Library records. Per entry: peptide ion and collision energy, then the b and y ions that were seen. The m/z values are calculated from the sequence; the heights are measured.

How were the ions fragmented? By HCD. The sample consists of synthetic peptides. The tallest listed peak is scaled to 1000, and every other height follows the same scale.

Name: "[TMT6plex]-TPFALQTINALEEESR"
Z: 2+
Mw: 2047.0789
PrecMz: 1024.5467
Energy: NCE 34
ms2:
  - [175.119, 140, "y1"]
  - [262.151, 260, "y2"]
  - [331.218, 1000, "b1"]
  - [391.194, 110, "y3"]
  - [520.236, 180, "y4"]
  - [575.339, 150, "b3"]
  - [646.376, 290, "b4"]
  - [649.279, 40, "y5"]
  - [759.460, 140, "b5"]
  - [762.363, 60, "y6"]
  - [833.400, 60, "y7"]
  - [859.441, 180, "y15²⁺"]
  - [887.519, 140, "b6"]
  - [947.443, 210, "y8"]
  - [988.567, 100, "b7"]
  - [1060.527, 90, "y9"]
  - [1101.651, 60, "b8"]
  - [1161.575, 250, "y10"]
  - [1286.731, 70, "b10"]
  - [1289.633, 290, "y11"]
  - [1402.717, 200, "y12"]
  - [1473.754, 130, "y13"]
  - [1717.875, 430, "y15"]

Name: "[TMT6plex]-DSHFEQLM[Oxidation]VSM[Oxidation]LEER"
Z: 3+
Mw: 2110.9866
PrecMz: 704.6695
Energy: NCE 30
ms2:
  - [175.119, 180, "y1"]
  - [285.148, 250, "b3²⁺"]
  - [304.162, 140, "y2"]
  - [345.197, 180, "b1"]
  - [358.682, 180, "b4²⁺"]
  - [423.203, 550, "b5²⁺"]
  - [432.229, 100, "b2"]
  - [433.204, 50, "y3"]
  - [487.232, 1000, "b6²⁺"]
  - [513.733, 20, "y8²⁺"]
  - [543.775, 370, "b7²⁺"]
  - [546.288, 80, "y4"]
  - [569.288, 400, "b3"]
  - [617.292, 330, "b8²⁺"]
  - [634.305, 10, "y10²⁺"]
  - [666.826, 60, "b9²⁺"]
  - [693.324, 80, "y5"]
  - [716.357, 350, "b4"]
  - [780.356, 220, "y6"]
  - [845.399, 170, "b5"]
  - [879.424, 140, "y7"]
  - [973.458, 70, "b6"]
  - [1026.459, 90, "y8"]
  - [1086.542, 30, "b7"]
  - [1139.543, 50, "y9"]
  - [1267.602, 10, "y10"]
  - [1332.646, 20, "b9"]

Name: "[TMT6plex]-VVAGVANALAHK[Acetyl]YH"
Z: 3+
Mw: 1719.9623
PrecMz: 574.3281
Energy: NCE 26
ms2:
  - [156.077, 867, "y1"]
  - [313.656, 333, "y4²⁺"]
  - [319.140, 250, "y2"]
  - [349.174, 267, "y5²⁺"]
  - [405.716, 283, "y6²⁺"]
  - [428.307, 233, "b2"]
  - [441.235, 300, "y7²⁺"]
  - [489.246, 500, "y3"]
  - [498.257, 267, "y8²⁺"]
  - [499.344, 217, "b3"]
  - [533.775, 267, "y9²⁺"]
  - [556.366, 849, "b4"]
  - [616.869, 133, "b11²⁺"]
  - [626.305, 683, "y4"]
  - [655.434, 1000, "b5"]
  - [697.342, 950, "y5"]
  - [701.922, 350, "b12²⁺"]
  - [726.471, 766, "b6"]
  - [783.454, 567, "b13²⁺"]
  - [810.426, 633, "y6"]
  - [840.514, 183, "b7"]
  - [881.463, 300, "y7"]
  - [911.551, 400, "b8"]
  - [995.506, 200, "y8"]

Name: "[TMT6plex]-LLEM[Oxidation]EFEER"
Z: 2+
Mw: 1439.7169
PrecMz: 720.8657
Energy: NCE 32
ms2:
  - [175.119, 730, "y1"]
  - [304.162, 1000, "y2"]
  - [343.254, 700, "b1"]
  - [433.204, 30, "y3"]
  - [456.338, 310, "b2"]
  - [580.273, 360, "y4"]
  - [585.381, 470, "b3"]
  - [709.315, 120, "y5"]
  - [732.416, 70, "b4"]
  - [856.351, 60, "y6"]
  - [861.459, 240, "b5"]
  - [985.393, 70, "y7"]
  - [1008.527, 120, "b6"]
  - [1137.570, 190, "b7"]
  - [1266.613, 100, "b8"]

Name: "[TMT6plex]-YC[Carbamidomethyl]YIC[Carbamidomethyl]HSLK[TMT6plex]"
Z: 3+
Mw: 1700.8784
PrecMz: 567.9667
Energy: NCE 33
ms2:
  - [357.229, 360, "y4²⁺"]
  - [376.276, 440, "y1"]
  - [393.234, 50, "b1"]
  - [437.244, 160, "y5²⁺"]
  - [489.360, 520, "y2"]
  - [493.786, 20, "y6²⁺"]
  - [553.264, 310, "b2"]
  - [563.754, 160, "b6²⁺"]
  - [576.392, 1000, "y3"]
  - [607.270, 190, "b7²⁺"]
  - [655.333, 40, "y8²⁺"]
  - [663.812, 20, "b8²⁺"]
  - [713.451, 230, "y4"]
  - [716.328, 380, "b3"]
  - [829.412, 300, "b4"]
  - [873.481, 100, "y5"]
  - [989.442, 230, "b5"]

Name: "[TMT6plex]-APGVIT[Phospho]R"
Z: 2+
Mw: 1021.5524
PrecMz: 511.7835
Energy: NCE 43
ms2:
  - [175.119, 500, "y1"]
  - [301.207, 1000, "b1"]
  - [398.260, 40, "b2"]
  - [455.282, 560, "b3"]
  - [554.350, 770, "b4"]
  - [667.434, 100, "b5"]

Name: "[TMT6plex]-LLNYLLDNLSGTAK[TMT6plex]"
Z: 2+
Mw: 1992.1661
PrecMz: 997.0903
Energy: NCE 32
ms2:
  - [343.254, 778, "b1"]
  - [376.276, 556, "y1"]
  - [447.313, 333, "y2"]
  - [456.338, 667, "b2"]
  - [548.361, 111, "y3"]
  - [570.381, 667, "b3"]
  - [605.382, 444, "y4"]
  - [692.414, 667, "y5"]
  - [733.445, 778, "b4"]
  - [805.498, 222, "y6"]
  - [846.529, 778, "b5"]
  - [919.541, 1000, "y7"]
  - [959.613, 444, "b6"]
  - [1034.568, 667, "y8"]
  - [1074.640, 889, "b7"]
  - [1147.652, 556, "y9"]
  - [1188.683, 333, "b8"]
  - [1260.736, 444, "y10"]
  - [1301.767, 222, "b9"]
  - [1388.799, 111, "b10"]
  - [1423.799, 222, "y11"]
  - [1537.842, 333, "y12"]
  - [1546.868, 111, "b12"]
  - [1650.926, 222, "y13"]

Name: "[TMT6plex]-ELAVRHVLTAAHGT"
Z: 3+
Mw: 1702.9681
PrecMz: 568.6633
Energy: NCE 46
ms2:
  - [120.066, 180, "y1"]
  - [314.146, 170, "y3"]
  - [359.213, 280, "b1"]
  - [399.755, 330, "b5²⁺"]
  - [468.285, 470, "b6²⁺"]
  - [472.297, 270, "b2"]
  - [517.819, 480, "b7²⁺"]
  - [543.334, 310, "b3"]
  - [574.361, 470, "b8²⁺"]
  - [624.885, 1000, "b9²⁺"]
  - [642.402, 160, "b4"]
  - [660.404, 810, "b10²⁺"]
  - [695.922, 210, "b11²⁺"]
  - [798.503, 110, "b5"]

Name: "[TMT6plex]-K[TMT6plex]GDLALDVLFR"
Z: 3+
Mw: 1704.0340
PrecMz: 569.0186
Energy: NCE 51
ms2:
  - [175.119, 500, "y1"]
  - [294.218, 20, "b1²⁺"]
  - [322.187, 90, "y2"]
  - [322.728, 20, "b2²⁺"]
  - [380.242, 1000, "b3²⁺"]
  - [435.271, 60, "y3"]
  - [436.784, 190, "b4²⁺"]
  - [472.302, 260, "b5²⁺"]
  - [528.845, 60, "b6²⁺"]
  - [534.340, 340, "y4"]
  - [586.358, 330, "b7²⁺"]
  - [649.367, 40, "y5"]
  - [759.477, 80, "b3"]
  - [762.451, 20, "y6"]
  - [833.488, 20, "y7"]
  - [872.561, 20, "b4"]
  - [943.598, 30, "b5"]
  - [946.572, 60, "y8"]
  - [1118.620, 10, "y10"]
  - [1171.709, 20, "b7"]

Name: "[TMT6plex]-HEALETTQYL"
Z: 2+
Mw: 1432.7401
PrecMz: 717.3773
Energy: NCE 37
ms2:
  - [132.102, 110, "y1"]
  - [295.165, 390, "y2"]
  - [367.229, 370, "b1"]
  - [405.221, 950, "b5²⁺"]
  - [455.745, 180, "b6²⁺"]
  - [496.272, 550, "b2"]
  - [567.309, 1000, "b3"]
  - [680.393, 790, "b4"]
  - [809.435, 910, "b5"]
  - [910.483, 310, "b6"]
  - [1011.531, 160, "b7"]
  - [1139.589, 170, "b8"]

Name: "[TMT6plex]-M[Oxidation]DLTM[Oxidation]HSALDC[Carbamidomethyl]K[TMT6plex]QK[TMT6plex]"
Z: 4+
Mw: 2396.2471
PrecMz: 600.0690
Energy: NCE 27
ms2:
  - [376.276, 69, "y1"]
  - [492.233, 207, "b2"]
  - [495.733, 241, "b6²⁺"]
  - [511.315, 448, "y4²⁺"]
  - [515.625, 310, "y9³⁺"]
  - [539.249, 517, "b7²⁺"]
  - [564.637, 207, "y10³⁺"]
  - [568.829, 517, "y5²⁺"]
  - [574.768, 138, "b8²⁺"]
  - [598.320, 34, "y11³⁺"]
  - [625.371, 483, "y6²⁺"]
  - [631.310, 103, "b9²⁺"]
  - [636.015, 414, "y12³⁺"]
  - [660.889, 896, "y7²⁺"]
  - [688.823, 138, "b10²⁺"]
  - [704.405, 1000, "y8²⁺"]
  - [706.364, 103, "b4"]
  - [772.935, 310, "y9²⁺"]
  - [853.400, 172, "b5"]

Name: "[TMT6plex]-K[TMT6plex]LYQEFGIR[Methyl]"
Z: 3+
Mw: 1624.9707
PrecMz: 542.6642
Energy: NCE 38
ms2:
  - [189.135, 1000, "y1"]
  - [294.218, 250, "b1²⁺"]
  - [302.219, 80, "y2"]
  - [350.760, 230, "b2²⁺"]
  - [359.240, 60, "y3"]
  - [432.291, 330, "b3²⁺"]
  - [496.321, 290, "b4²⁺"]
  - [506.309, 270, "y4"]
  - [560.842, 520, "b5²⁺"]
  - [587.428, 30, "b1"]
  - [634.376, 160, "b6²⁺"]
  - [635.351, 160, "y5"]
  - [662.887, 850, "b7²⁺"]
  - [719.429, 120, "b8²⁺"]
  - [763.410, 190, "y6"]
  - [926.473, 170, "y7"]
  - [1039.557, 110, "y8"]
  - [1324.767, 30, "b7"]

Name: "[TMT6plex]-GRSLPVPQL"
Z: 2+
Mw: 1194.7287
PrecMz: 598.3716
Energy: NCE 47
ms2:
  - [132.102, 82, "y1"]
  - [260.160, 227, "y2"]
  - [287.192, 82, "b1"]
  - [322.208, 340, "b4²⁺"]
  - [357.213, 402, "y3"]
  - [370.734, 1000, "b5²⁺"]
  - [420.269, 258, "b6²⁺"]
  - [443.293, 268, "b2"]
  - [468.795, 134, "b7²⁺"]
  - [530.325, 175, "b3"]
  - [532.824, 31, "b8²⁺"]
  - [553.334, 21, "y5"]
  - [643.409, 237, "b4"]
  - [740.462, 237, "b5"]
  - [839.530, 144, "b6"]

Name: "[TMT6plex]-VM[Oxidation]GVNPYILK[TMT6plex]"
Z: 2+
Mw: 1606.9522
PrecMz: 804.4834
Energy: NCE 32
ms2:
  - [329.239, 610, "b1"]
  - [376.276, 780, "y1"]
  - [431.784, 20, "y5²⁺"]
  - [476.274, 120, "b2"]
  - [489.360, 680, "y2"]
  - [533.295, 100, "b3"]
  - [602.444, 310, "y3"]
  - [632.364, 210, "b4"]
  - [746.407, 440, "b5"]
  - [765.507, 90, "y4"]
  - [843.460, 10, "b6"]
  - [862.560, 1000, "y5"]
  - [976.603, 440, "y6"]
  - [1006.523, 140, "b7"]
  - [1075.671, 70, "y7"]
  - [1119.607, 140, "b8"]
  - [1132.693, 200, "y8"]
  - [1232.691, 100, "b9"]
  - [1279.728, 80, "y9"]